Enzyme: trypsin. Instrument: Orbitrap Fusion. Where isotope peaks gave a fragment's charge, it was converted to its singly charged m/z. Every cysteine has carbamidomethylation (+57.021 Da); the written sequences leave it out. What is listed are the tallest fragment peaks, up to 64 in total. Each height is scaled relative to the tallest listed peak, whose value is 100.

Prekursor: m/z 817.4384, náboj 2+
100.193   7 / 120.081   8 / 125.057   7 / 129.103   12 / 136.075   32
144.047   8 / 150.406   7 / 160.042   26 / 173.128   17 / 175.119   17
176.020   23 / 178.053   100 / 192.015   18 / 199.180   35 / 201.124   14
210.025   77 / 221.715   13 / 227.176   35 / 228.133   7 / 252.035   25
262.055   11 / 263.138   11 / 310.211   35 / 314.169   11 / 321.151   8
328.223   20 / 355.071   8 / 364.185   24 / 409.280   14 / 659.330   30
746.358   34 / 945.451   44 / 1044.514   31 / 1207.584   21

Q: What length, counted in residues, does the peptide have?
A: Number of residues: 14.

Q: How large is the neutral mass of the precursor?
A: Subtract 1.00728 from the m/z and multiply the result by 2: 1632.862 Da.

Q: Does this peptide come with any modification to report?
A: No.

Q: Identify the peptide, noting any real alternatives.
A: LITVYVQASPQVCR
Confidence: confident
Other candidates: none

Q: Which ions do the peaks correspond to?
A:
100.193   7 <?> / 120.081   8 <?> / 125.057   7 <?> / 129.103   12 <?> / 136.075   32 <imm. Y>
144.047   8 <?> / 150.406   7 <?> / 160.042   26 <?> / 173.128   17 <TV-28 internal> / 175.119   17 <y1>
176.020   23 <?> / 178.053   100 <?> / 192.015   18 <?> / 199.180   35 <a2> / 201.124   14 <TV internal>
210.025   77 <?> / 221.715   13 <?> / 227.176   35 <b2> / 228.133   7 <VQ internal> / 252.035   25 <?>
262.055   11 <?> / 263.138   11 <VY internal> / 310.211   35 <b3-18> / 314.169   11 <?> / 321.151   8 <?>
328.223   20 <b3> / 355.071   8 <?> / 364.185   24 <TVY internal> / 409.280   14 <b4-18> / 659.330   30 <y5>
746.358   34 <y6> / 945.451   44 <y8> / 1044.514   31 <y9> / 1207.584   21 <y10>